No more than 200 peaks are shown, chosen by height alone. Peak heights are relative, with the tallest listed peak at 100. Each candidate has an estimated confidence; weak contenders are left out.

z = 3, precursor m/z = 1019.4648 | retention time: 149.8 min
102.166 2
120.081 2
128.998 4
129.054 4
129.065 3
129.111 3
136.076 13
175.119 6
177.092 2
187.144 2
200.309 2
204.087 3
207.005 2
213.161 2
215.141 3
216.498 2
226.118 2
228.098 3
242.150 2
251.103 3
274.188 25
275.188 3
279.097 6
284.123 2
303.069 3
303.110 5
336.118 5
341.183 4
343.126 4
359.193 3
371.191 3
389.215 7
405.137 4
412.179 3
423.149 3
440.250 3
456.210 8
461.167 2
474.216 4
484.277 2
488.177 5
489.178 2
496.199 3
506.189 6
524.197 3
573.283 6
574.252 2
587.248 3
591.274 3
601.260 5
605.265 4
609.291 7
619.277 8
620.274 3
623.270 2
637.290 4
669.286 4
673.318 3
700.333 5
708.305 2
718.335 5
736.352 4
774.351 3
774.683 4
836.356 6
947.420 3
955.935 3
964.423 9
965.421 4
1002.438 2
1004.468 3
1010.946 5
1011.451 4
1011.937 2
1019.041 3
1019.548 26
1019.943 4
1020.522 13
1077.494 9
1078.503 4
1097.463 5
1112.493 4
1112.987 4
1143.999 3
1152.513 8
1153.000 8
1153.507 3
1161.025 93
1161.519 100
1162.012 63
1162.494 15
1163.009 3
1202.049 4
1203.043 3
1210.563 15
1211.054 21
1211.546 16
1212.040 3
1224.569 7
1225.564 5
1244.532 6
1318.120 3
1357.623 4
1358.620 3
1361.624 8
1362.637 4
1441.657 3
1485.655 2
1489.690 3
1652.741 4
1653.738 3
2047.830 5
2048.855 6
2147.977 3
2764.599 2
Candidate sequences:
1. YDGSTIVPGEQGAEYQHFIQQCTDDVR, 99%
PTMs: none
Elemental formula: C131H194N36O47S
Calculated mass: 3055.3618 Da
Precursor mass error: +3.5 ppm
Explained intensity: 63%
Cleavages seen: 18 of 26
Taxon: Homo sapiens
Order taken from the database: Y1-D2, G9-E14, C22-D24
Fragment assignments:
Imm-F	120.081
GA internal	129.065
Imm-Y	136.076
y1	175.119
TI-CO internal	187.144
IV internal	213.161
TI internal	215.141
IQ internal	242.150
a2	251.103
y2	274.188
y2 isotope	275.188
b2	279.097
PGE internal	284.123
b3	336.118
GSTI internal	359.193
y3	389.215
b4-H2O	405.137
b4	423.149
b5-H2O	506.189
b5	524.197
a6	609.291
b6-H2O	619.277
b6	637.290
y6	708.305
b7-H2O	718.335
b7	736.352
y7	836.356
y8	964.423
y8 isotope	965.421
y17-NH3²⁺	1010.946
y17-NH3²⁺ isotope	1011.451
y9	1077.494
y9 isotope	1078.503
y19²⁺	1112.493
y19²⁺ isotope	1112.987
y20-NH3²⁺	1152.513
y20²⁺	1161.025
y20²⁺ isotope	1161.519
y20²⁺ 2nd isotope	1162.012
y21-NH3²⁺	1202.049
y21²⁺	1210.563
y10	1224.569
y10 isotope	1225.564
y11	1361.624
y11 isotope	1362.637
b26²⁺	1441.657
y12	1489.690
y13	1652.741
y13 isotope	1653.738

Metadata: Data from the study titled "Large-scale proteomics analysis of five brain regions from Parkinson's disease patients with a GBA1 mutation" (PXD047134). Material from Homo sapiens was analysed. Proteolysis was carried out with trypsin. Measured on Q Exactive HF (HCD).